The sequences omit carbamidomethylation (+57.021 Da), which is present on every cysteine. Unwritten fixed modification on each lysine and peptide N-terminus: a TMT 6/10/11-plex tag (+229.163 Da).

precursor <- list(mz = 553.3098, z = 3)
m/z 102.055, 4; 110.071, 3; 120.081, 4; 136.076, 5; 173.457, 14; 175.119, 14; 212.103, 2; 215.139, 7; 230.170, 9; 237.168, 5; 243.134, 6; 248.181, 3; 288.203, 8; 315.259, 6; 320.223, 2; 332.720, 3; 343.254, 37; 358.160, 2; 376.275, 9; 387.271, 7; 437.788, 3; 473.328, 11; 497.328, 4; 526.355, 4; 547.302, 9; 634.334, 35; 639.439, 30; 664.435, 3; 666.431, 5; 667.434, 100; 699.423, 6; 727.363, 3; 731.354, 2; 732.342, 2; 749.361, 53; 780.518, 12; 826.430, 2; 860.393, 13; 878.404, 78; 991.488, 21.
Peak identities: 175.119 [y1] | 288.203 [y2] | 387.271 [y3] | 547.302 [y4] | 634.334 [y5] | 749.361 [y6] | 878.404 [y7] | 991.488 [y8] | 343.254 [b1] | 497.328 [b3] | 667.434 [b5] | 780.518 [b6] | 731.354 [y6-H2O] | 860.393 [y7-H2O] | 315.259 [a1] | 639.439 [a5] | 212.103 [PGG internal] | 215.139 [IE-CO internal] | 243.134 [IE internal] | 358.160 [IED internal] | 102.055 [imm E] | 230.170 [tag ion]
Candidates:
1) IPGGIIEDSCVLR 99%
Mods: only the fixed ones | Chemical formula: C69[13C]4H125N18[15N]O22S | Calculated mass: 1656.9072 Da | Backbone bonds with an ion: 10 of 12 | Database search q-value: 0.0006 | Source protein: T-complex protein 1 subunit gamma (CCT3, P49368) | Precursor neutral mass: 1656.908 Da

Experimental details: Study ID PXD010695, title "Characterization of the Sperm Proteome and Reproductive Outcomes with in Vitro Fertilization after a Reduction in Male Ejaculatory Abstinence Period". Sample organism: Homo sapiens. The protease here was trypsin. Mass spectrometer Orbitrap Fusion, fragmentation HCD.